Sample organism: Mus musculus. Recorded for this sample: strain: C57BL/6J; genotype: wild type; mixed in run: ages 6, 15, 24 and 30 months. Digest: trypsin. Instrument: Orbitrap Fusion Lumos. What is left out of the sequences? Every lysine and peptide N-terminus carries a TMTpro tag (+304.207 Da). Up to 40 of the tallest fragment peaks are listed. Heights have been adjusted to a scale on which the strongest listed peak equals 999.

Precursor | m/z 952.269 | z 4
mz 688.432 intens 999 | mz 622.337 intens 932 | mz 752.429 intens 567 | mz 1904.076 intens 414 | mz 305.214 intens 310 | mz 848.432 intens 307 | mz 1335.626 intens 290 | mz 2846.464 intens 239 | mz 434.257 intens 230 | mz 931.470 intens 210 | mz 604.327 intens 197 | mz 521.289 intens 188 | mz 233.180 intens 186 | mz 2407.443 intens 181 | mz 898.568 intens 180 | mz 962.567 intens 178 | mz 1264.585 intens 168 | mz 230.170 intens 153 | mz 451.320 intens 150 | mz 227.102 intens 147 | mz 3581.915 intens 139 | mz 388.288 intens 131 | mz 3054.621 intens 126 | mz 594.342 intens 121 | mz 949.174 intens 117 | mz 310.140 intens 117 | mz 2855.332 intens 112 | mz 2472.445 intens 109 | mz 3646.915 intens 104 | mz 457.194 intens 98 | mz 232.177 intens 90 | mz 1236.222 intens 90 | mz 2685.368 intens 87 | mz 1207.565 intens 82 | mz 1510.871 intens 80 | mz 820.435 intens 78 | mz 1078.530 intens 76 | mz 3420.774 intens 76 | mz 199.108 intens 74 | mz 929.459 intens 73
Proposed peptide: ESTPETEEGAPTTSEEKKPIPGM(ox)K
Estimated probability: 0.90
Modifications: oxidation on M23; Chemical formula: C140[13C]28H277N31[15N]8O56S; Matched intensity: 73%; Backbone bonds with an ion: 11 of 23; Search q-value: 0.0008; Measured neutral mass: 3805.047 Da; Order taken from the database: P4-E5, T6-E7, P11-K18, P19-I20, P21-M23
Interpreted peaks:
ion	m/z
internal-TP	199.108
internal-PE	227.102
cleaved tag	305.214
b1	434.257
y1	451.320
internal-PETE	457.194
b2	521.289
a3	594.342
b3-H2O	604.327
b3	622.337
y4-CH4SO	688.432
y4	752.429
a5	820.435
b5	848.432
y6-CH4SO	898.568
b6-H2O	931.470
y6	962.567
b7	1078.530
b8	1207.565
y14 2+	1236.222
b9	1264.585
b10	1335.626
y14-CH4SO	2407.443
b20	3054.621